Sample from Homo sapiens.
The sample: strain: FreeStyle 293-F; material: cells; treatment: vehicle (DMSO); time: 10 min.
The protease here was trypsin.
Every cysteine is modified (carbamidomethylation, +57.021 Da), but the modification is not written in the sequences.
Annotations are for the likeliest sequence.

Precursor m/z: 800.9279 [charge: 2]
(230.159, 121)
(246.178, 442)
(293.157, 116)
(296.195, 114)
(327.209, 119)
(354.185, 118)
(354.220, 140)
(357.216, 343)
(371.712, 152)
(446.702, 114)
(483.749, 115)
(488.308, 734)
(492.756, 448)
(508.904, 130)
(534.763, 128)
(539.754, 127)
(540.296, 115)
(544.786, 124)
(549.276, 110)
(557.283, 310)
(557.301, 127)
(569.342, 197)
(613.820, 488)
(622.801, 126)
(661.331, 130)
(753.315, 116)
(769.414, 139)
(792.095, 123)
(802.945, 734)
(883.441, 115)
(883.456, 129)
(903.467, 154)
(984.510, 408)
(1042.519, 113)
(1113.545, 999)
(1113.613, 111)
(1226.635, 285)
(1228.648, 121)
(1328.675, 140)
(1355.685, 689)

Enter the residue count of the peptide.
14 residues in total.

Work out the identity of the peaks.
246.178 is y(2), 488.308 is y(4), 903.467 is y(8), 327.209 is b(3), 569.342 is b(5), 769.414 is b(7), 883.456 is b(8), 984.510 is b(9), 492.756 is b(9)(2+), 1113.545 is b(10), 557.283 is b(10)(2+), 1226.635 is b(11), 613.820 is b(11)(2+), 1355.685 is b(12), 357.216 is y(3)-18, 1328.675 is y(12)-17, 483.749 is b(9)-18(2+)

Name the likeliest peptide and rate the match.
{"VRALEEANTELEVK": "near certain"}